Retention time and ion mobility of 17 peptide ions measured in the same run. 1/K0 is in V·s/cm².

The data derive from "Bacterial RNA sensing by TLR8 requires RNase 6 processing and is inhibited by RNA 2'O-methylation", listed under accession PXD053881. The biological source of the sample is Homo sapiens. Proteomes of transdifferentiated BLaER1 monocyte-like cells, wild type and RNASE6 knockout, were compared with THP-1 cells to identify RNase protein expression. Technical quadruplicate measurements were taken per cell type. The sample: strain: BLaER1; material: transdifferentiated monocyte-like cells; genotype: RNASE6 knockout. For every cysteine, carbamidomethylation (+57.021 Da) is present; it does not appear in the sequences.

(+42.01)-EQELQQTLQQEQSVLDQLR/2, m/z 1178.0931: 87.0 min, 1/K0 1.245
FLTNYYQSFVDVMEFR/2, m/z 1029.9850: 91.1 min, 1/K0 1.173
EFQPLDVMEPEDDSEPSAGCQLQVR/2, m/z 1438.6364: 78.1 min, 1/K0 1.347
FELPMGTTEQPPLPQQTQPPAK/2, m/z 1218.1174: 71.2 min, 1/K0 1.268
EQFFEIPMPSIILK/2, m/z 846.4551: 91.3 min, 1/K0 1.063
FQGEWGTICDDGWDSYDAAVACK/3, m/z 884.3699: 79.0 min, 1/K0 1.043
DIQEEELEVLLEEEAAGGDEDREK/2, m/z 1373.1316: 82.3 min, 1/K0 1.371
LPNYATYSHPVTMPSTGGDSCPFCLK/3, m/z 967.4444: 70.7 min, 1/K0 1.017
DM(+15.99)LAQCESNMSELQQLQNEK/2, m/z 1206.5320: 64.6 min, 1/K0 1.283
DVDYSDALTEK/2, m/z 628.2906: 39.9 min, 1/K0 0.917
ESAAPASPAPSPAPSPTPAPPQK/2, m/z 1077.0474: 32.3 min, 1/K0 1.168
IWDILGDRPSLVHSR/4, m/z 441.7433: 64.7 min, 1/K0 0.774
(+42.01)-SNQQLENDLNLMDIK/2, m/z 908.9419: 80.7 min, 1/K0 1.103
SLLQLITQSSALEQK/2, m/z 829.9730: 83.8 min, 1/K0 1.069
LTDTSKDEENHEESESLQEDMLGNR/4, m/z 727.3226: 38.7 min, 1/K0 0.944
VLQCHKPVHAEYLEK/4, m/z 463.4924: 11.9 min, 1/K0 0.793
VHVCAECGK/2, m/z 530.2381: 5.6 min, 1/K0 0.833